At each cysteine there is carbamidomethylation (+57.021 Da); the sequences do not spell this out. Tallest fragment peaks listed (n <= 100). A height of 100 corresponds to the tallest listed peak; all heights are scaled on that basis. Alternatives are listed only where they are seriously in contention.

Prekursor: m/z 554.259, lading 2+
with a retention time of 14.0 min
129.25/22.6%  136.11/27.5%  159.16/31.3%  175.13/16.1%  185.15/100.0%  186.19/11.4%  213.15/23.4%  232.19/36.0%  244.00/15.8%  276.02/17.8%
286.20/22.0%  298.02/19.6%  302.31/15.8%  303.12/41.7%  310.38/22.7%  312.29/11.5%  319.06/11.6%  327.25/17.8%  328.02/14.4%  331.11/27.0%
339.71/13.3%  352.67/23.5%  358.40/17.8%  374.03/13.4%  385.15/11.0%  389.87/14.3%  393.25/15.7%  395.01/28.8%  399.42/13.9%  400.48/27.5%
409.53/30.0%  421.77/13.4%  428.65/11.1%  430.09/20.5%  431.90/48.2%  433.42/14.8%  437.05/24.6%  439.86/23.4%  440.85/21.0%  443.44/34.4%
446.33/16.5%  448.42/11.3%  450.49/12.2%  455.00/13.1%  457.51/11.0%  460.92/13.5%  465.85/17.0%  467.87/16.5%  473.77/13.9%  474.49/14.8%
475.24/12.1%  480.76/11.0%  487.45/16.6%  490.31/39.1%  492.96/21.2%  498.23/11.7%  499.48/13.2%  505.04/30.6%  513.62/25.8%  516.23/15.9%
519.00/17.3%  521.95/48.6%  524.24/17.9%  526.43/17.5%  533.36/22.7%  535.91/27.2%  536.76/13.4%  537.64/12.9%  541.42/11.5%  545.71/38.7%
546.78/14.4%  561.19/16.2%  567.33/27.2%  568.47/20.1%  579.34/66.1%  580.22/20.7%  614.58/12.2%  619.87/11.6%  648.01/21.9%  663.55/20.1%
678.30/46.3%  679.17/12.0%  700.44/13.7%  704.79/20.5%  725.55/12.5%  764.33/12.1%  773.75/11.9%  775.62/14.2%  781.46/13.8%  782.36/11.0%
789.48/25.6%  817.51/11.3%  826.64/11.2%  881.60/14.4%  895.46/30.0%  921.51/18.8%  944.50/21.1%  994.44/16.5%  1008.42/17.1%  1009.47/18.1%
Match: VSDQVM[+15.9949]EAGR
Conf.: firm
Alternative assignments: none close
Calculated monoisotopic mass: 1106.5026 Da; Backbone bonds with an ion: 8 of 9; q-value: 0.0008; Order not shown by the fragments: D3-Q4
Fragment annotation: 579.34 is y5, 431.90 is y4, 678.30 is y6, 303.12 is y3, 545.71 is p-H2O++, 232.19 is y2, 159.16 is a2, 505.04 is y9++, 580.22 is y5 isotope, 430.09 is b4, 921.51 is y8, 1008.42 is y9, 175.13 is y1, 679.17 is y6 isotope

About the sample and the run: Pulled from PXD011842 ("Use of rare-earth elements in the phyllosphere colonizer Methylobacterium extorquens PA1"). Source species: Methylorubrum extorquens PA1. Experimental condition: strain: PA1; material: bacterial cells. Digestion of the proteins employed trypsin. Fragment spectra were generated by HCD and measured on Orbitrap Fusion. Fragment m/z values are accurate only to about 0.5.